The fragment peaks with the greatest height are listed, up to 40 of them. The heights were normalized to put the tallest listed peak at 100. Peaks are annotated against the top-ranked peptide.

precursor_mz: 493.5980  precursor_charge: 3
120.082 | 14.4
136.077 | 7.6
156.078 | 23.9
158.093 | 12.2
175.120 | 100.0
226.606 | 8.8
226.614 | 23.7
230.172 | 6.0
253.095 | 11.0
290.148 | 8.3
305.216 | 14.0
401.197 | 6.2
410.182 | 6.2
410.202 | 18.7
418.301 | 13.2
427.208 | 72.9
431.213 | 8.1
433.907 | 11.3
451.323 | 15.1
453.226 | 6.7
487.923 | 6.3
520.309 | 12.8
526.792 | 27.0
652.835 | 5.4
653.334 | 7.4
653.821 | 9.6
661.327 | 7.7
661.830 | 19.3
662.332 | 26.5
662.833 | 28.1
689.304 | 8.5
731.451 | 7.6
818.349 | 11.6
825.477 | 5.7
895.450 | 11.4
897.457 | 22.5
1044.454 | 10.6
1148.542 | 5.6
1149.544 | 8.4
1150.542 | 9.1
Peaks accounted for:
y1 +R: 175.12
y2 +D: 290.15
y3 +H: 427.21
y5 +FD: 689.30
y6 +E: 818.35
b1 +(tmtpro)-L: 418.30
b6^2+: 526.79
b8^2+ +HD: 652.84
y1-17: 158.09
y3-17: 410.18
y8-17: 1044.45
prec-17^3+: 487.92
int DH: 253.10
immonium F: 120.08
tag ion: 305.22
b8^2+ iso1: 653.33
Rank 1: (tmtpro)-LSREFDHDR, secure, 99%
Mods: a TMTpro tag on the N-terminus; Formula: C57[13C]7H100N18[15N]2O20; Bond coverage: 6 of 8; Protein: Microtubule-associated protein 2 (Map2, P20357); Position in protein: 948-956; Protein's organism: Mus musculus; Observed mass: 1477.772 Da

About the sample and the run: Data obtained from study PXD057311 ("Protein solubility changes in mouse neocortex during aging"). The material is from Mus musculus. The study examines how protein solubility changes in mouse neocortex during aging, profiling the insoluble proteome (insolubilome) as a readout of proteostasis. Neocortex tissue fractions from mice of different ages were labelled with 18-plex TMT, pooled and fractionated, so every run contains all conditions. Sample details: run type: fraction series; material: neocortex; fraction: basic pH fraction 54. Protease used: trypsin. Note that the data were acquired on Orbitrap Exploris 480 with HCD fragmentation.